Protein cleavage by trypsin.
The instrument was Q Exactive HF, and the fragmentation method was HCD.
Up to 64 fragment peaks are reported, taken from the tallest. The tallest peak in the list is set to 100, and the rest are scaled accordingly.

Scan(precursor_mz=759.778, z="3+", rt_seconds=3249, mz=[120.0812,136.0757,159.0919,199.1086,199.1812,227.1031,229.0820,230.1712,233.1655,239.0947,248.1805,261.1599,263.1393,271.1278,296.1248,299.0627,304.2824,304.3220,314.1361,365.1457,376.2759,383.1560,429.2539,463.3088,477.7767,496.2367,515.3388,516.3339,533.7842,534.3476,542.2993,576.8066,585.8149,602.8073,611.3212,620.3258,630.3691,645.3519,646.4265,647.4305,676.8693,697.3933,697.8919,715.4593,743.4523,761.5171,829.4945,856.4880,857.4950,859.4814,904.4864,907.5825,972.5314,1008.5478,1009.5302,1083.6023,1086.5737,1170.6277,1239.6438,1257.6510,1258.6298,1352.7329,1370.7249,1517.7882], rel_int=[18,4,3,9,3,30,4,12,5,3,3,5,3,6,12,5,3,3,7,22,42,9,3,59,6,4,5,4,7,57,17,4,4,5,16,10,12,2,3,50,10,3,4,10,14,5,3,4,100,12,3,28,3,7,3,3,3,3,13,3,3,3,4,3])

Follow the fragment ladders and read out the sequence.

With a charge of 3+, the precursor at m/z 759.778 amounts to 2276.312 Da as a neutral molecule.

We read the y series from the C-terminus, starting from water plus a proton (19.018):
y1 376.2759: +357.2581 = K(+229.16)
y2 463.3088: +87.0329 = S
y3 534.3476: +71.0388 = A
y4 647.4305: +113.0829 = L/I
y6 907.5825: +260.1520 = a gap, perhaps F + L/I
Last y -> MH+ (whole peptide): 1369.74 = a stretch of undetermined residues

Series: b; read from: N-terminus; start: a proton (1.007):
b(n) 515.3388: +514.3315 = a stretch of undetermined residues
b(n) 630.3691: +115.0303 = possibly D
b(n) 743.4523: +113.0832 = L/I
b(n) 857.4950: +114.0427 = N
b(n) 1083.6023: +226.1073 = a gap, perhaps E + P
b(n) 1170.6277: +87.0254 = S
b(n) 1257.6510: +87.0233 = S
b(n) 1370.7249: +113.0739 = L/I
b(n) 1517.7882: +147.0633 = F

Between the cleavages of b 1517.7882 and y 647.4305, by the precursor mass: 113.11 = L/I

Result: (514.3315 Da)(115.0303 Da)LN(226.1073 Da)SSLFLLASK(tmt), incomplete where a mass is shown. Any L could be I.

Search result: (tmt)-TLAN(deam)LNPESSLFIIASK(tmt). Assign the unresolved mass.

514.3315 Da is (tmt)-TLA, whose residues add up to 514.332.
115.0303 Da is N(deam), whose residues add up to 115.027.
226.1073 Da is PE, whose residues add up to 226.095.
Whole peptide: calculated 2276.303 Da, measured 2276.312.

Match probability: 99%
Marked peaks:
120.0812 immonium F
199.1086 internal PE-CO
227.1031 internal PE
230.1712 intact tag
233.1655 internal LF-CO
261.1599 internal LF
296.1248 internal PES-H2O
314.1361 internal PES
376.2759 y1
463.3088 y2
515.3388 b3
516.3339 y3-H2O
534.3476 y3
630.3691 b4
647.4305 y4
715.4593 a5
743.4523 b5
829.4945 a6
857.4950 b6
907.5825 y6
1083.6023 b8
1170.6277 b9
1239.6438 b10-H2O
1257.6510 b10
1352.7329 b11-H2O
1370.7249 b11
1517.7882 b12